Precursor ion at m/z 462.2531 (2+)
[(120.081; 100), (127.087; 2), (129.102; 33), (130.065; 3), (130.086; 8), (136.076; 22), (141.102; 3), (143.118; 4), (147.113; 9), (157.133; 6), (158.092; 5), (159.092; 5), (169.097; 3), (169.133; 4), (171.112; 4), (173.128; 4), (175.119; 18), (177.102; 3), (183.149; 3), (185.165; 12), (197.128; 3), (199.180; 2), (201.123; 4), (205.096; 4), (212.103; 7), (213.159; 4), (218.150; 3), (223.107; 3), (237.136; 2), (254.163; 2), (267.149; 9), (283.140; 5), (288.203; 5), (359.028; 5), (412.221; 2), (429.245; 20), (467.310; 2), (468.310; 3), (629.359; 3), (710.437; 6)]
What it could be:
* FFTVPNAK, 0.98
PTMs: none
Matched intensity: 61%
Bonds covered: 4 of 7
Precursor neutral mass: 922.492 Da
Residues whose order the peaks leave open: T3-V4, P5-N6
Interpreted peaks: {"147.113": "y1", "218.150": "y2", "429.245": "y4", "629.359": "y6", "129.102": "y1-H2O", "130.086": "y1-NH3", "201.123": "y2-NH3", "412.221": "y4-NH3", "267.149": "a2", "169.133": "internal VP-CO", "197.128": "internal VP", "212.103": "internal PN", "283.140": "internal PNA", "120.081": "imm(F)"}

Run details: The sample: organism: polyphosphate accumulating organism enrichment (Ca. Accumulibacter, Dechloromonas); material: extracellular polymeric substances of enrichment biomass; treatment: 13C-acetate labelling; medium: mineral medium with acetate and yeast extract; setting: anaerobic-aerobic sequencing batch reactor, end of aerobic phase; extract: alkaline EPS extraction (0.1 M NaOH, 80 °C). The proteins were cleaved with trypsin. Note that the data were acquired on Q Exactive with HCD fragmentation.